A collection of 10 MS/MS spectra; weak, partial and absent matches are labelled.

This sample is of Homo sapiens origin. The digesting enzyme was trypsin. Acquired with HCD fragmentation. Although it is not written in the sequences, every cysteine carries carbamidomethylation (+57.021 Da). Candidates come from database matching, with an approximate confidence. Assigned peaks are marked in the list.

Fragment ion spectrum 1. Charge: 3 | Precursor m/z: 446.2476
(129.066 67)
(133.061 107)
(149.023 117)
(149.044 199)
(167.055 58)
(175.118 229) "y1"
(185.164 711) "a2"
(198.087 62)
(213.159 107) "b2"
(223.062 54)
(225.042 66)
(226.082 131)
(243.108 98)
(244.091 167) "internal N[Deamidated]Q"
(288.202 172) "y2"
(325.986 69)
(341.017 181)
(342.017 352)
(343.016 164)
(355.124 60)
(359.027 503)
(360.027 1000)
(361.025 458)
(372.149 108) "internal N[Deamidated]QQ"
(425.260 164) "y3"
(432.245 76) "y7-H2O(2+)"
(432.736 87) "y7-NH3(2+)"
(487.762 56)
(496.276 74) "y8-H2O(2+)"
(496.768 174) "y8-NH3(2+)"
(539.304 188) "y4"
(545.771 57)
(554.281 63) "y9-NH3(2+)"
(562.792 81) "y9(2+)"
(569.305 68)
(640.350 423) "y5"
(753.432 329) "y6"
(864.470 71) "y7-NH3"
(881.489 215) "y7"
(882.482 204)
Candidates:
  VLN[Deamidated]QQLTNHIR, probability 0.55
  VLNQ[Deamidated]QLTNHIR, probability 0.30
  VLNQQ[Deamidated]LTNHIR, probability 0.15
Positional isomers that this scan does not fully resolve.

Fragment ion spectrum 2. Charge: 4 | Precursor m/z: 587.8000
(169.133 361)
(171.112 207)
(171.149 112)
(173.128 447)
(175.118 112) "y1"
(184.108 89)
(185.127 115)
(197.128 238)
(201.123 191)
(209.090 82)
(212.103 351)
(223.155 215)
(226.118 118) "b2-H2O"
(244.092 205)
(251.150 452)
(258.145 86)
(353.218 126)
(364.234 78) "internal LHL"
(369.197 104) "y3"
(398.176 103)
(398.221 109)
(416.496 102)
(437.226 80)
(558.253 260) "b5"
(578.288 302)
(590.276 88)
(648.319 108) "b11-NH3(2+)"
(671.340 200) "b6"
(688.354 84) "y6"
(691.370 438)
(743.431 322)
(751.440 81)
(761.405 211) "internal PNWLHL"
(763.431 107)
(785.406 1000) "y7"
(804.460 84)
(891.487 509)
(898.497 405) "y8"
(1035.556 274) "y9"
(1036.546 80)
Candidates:
  DKENALMPNWLHLPVGYHGR isolated at M+1, probability 0.90

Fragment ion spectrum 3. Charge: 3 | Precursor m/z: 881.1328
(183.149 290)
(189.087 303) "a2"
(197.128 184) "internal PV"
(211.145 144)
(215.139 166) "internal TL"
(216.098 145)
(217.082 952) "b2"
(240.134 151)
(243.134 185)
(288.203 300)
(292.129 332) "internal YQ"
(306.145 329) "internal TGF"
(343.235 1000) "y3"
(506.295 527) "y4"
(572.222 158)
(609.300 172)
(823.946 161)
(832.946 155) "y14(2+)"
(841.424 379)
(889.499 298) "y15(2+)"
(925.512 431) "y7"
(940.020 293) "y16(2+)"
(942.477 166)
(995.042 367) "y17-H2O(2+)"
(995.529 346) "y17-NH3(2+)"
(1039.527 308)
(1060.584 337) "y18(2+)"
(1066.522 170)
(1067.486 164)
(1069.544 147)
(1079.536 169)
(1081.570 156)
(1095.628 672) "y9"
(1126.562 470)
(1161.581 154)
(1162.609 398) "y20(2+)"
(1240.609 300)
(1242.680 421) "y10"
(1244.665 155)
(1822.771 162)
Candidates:
  TDTGFLQTLGHN[Deamidated]LFGIYQKYPVK, probability 0.90

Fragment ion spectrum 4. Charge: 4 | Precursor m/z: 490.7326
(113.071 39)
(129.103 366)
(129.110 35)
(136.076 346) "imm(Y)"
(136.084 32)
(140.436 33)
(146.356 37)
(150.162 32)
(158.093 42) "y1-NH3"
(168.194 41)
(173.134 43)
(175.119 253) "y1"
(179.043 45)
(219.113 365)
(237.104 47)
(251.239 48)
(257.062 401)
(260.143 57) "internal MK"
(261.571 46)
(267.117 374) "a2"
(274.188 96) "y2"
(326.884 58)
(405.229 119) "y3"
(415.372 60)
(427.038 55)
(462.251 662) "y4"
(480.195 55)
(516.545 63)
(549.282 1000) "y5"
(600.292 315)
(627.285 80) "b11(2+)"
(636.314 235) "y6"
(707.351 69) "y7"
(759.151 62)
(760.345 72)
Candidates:
  YMKPKDTSMGNASSGMVR, probability 0.90

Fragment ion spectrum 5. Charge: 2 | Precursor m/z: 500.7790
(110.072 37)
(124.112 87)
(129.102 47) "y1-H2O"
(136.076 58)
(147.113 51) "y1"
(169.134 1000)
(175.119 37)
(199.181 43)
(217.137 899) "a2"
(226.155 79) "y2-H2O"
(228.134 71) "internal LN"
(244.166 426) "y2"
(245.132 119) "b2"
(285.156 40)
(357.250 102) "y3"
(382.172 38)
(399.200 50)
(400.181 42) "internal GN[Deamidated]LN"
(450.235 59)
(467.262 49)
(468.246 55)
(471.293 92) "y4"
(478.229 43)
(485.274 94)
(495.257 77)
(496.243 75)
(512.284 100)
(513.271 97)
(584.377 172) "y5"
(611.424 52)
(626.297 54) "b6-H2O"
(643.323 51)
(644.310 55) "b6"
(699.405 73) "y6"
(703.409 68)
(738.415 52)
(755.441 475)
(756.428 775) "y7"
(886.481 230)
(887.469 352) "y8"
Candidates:
  IMGN[Deamidated]LNLPK, probability 0.99

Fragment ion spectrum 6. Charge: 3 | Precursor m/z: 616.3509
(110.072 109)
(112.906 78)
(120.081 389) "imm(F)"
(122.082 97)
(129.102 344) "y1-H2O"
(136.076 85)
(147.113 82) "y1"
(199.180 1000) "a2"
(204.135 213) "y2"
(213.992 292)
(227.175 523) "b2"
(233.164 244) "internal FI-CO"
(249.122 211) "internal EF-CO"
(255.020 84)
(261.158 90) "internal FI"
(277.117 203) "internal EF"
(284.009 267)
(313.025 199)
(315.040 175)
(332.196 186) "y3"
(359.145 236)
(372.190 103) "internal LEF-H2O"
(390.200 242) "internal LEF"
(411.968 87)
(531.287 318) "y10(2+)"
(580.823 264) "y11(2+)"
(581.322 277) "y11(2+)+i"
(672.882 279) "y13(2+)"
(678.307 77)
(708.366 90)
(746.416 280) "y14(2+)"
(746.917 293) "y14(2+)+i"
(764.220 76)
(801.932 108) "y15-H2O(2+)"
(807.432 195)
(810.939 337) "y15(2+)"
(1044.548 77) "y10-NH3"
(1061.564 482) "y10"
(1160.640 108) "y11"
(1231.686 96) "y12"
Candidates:
  ILEFIAVSQLRGSTQGK, probability 0.99

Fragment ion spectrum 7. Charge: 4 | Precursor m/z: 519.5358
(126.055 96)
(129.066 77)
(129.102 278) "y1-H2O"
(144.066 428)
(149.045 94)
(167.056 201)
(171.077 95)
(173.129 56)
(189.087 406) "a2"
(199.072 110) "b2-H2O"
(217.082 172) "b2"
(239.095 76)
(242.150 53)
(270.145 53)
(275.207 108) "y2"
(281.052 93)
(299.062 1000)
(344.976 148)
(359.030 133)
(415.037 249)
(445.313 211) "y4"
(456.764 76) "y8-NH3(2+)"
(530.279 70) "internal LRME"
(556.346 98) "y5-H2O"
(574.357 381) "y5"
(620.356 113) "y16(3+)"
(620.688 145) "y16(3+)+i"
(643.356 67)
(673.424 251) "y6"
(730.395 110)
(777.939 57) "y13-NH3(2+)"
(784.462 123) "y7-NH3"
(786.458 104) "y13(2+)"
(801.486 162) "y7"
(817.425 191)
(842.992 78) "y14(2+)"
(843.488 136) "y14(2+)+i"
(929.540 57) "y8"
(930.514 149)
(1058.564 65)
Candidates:
  DTSSLLRMELQQVEGLKK, probability 0.99

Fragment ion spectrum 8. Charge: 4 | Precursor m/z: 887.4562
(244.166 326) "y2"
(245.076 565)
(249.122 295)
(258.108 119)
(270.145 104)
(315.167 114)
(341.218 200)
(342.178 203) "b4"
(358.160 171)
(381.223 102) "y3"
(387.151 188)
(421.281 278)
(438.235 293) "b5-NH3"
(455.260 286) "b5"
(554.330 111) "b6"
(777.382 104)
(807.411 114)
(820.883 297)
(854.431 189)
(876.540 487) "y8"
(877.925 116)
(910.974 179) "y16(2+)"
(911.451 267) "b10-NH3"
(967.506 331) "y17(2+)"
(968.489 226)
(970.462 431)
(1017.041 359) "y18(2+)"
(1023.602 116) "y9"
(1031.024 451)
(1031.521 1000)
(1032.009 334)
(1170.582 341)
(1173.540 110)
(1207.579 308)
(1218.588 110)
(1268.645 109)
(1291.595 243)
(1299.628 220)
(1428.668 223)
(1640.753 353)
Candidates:
  AVGNIVTGTDEQTQVVLNCDALSHFPALLTHPK isolated at M+1, probability 0.65
  AVGNIVTGTDEQTQ[Deamidated]VVLNCDALSHFPALLTHPK, probability 0.15
  AVGNIVTGTDEQ[Deamidated]TQVVLNCDALSHFPALLTHPK, probability 0.10

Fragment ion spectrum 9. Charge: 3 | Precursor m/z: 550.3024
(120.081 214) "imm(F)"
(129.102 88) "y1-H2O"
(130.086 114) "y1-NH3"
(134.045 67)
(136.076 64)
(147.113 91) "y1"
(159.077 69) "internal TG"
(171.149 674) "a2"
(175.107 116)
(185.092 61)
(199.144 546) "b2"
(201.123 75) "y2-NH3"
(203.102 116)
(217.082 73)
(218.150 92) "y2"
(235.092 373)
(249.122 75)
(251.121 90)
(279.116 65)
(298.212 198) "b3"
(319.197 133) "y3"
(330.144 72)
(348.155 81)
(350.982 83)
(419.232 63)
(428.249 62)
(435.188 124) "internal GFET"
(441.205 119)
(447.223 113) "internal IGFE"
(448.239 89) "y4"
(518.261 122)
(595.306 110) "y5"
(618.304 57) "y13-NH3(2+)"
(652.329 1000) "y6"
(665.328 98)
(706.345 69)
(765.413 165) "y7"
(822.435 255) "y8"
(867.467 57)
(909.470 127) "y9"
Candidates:
  VVVVTGANSGIGFETAK, probability 0.99

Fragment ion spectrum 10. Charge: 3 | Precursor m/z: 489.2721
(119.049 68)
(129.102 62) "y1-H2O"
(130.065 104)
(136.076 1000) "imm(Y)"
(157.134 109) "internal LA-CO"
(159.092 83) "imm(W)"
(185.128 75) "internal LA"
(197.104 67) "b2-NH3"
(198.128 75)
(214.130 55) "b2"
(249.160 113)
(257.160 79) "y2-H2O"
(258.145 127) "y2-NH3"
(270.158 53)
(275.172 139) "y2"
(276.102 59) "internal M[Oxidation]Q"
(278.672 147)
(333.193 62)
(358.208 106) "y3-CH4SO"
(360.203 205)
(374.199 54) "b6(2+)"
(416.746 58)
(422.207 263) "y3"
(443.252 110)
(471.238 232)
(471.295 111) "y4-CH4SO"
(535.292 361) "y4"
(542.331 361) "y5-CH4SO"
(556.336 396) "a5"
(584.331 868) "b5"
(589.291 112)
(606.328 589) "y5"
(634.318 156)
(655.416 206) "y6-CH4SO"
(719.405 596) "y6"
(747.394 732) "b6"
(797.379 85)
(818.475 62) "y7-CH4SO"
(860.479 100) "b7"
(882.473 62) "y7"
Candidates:
  GRAWLYLALM[Oxidation]QK, probability 0.99